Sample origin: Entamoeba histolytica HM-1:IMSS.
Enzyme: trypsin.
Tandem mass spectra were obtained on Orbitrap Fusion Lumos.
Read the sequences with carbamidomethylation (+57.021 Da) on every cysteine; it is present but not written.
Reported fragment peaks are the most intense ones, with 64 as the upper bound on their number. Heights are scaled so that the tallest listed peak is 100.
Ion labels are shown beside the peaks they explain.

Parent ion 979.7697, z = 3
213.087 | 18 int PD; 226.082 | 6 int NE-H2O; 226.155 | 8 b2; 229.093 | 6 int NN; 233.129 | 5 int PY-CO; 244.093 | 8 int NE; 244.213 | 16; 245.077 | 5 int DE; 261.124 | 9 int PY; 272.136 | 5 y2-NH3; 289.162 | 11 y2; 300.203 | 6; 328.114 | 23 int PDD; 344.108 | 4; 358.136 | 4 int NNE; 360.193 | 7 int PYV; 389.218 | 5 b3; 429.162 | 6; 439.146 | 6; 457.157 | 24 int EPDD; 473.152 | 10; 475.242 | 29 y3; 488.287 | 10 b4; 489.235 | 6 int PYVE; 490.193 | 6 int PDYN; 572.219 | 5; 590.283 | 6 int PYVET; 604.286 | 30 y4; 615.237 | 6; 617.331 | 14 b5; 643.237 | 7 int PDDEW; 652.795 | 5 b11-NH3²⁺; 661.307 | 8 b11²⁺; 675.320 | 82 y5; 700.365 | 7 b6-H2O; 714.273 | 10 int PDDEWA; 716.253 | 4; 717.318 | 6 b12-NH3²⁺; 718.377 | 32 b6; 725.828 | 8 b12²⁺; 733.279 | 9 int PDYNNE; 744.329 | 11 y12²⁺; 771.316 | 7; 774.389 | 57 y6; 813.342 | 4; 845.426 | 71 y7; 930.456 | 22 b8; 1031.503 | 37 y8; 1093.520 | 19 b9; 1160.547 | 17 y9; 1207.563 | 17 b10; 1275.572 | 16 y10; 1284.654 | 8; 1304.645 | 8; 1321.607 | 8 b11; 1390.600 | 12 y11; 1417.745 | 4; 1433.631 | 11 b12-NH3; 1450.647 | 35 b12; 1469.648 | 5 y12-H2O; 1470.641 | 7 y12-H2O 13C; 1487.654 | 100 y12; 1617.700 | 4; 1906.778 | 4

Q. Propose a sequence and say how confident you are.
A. KPYVETPDYNNEPDDEWAVAEWNR
Reliability: almost certain
Lower-ranked matches: none found

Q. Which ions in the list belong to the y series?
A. y2, y3, y4, y5, y6, y7, y8, y9, y10, y11 and y12.

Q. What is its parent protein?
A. Ubiquitin carboxyl-terminal hydrolase (EHI_012290, C4LTM2), residues 387 to 410.

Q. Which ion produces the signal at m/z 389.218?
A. Identity of m/z 389.218: b3 - the first 3 residues (KPY), charge 1+.